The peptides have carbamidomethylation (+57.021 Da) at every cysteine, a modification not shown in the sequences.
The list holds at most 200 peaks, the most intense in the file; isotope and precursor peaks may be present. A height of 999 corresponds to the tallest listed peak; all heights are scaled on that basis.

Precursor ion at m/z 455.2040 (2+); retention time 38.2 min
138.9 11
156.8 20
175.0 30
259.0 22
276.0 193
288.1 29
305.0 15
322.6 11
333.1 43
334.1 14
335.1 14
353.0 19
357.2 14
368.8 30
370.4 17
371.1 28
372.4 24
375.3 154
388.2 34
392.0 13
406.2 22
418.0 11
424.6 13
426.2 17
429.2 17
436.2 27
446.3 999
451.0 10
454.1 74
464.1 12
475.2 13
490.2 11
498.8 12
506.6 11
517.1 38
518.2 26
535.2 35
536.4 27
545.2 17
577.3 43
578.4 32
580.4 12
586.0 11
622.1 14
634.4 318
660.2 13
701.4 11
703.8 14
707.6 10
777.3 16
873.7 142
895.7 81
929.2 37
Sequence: CDGMASLR - 99%
Modified residues: only the fixed ones
Monoisotopic mass: 908.3844 Da
Precursor mass error: +9.9 ppm
Source protein: sulfate adenylyltransferase (sat, A0A975BU56)
Precursor neutral mass: 908.393 Da
Marked peaks: y1 175.0, y2 288.1, y5 577.3, y6 634.4, b2 276.0, b3 333.1, b5 535.2, b2-NH3 259.0, b5-H2O 517.1, a4 436.2, y3 or y7++ 375.3

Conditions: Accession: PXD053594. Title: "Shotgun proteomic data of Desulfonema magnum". The origin of the sample is Desulfonema magnum str. Montpellier. Sample details: material: cells; medium: butyrate; extract: whole-cell lysate, in-solution tryptic digest (shotgun). The sample was digested using trypsin. The mass spectrometer was Bruker Daltonics amaZon series. Expect fragment mass errors of up to 0.5 m/z.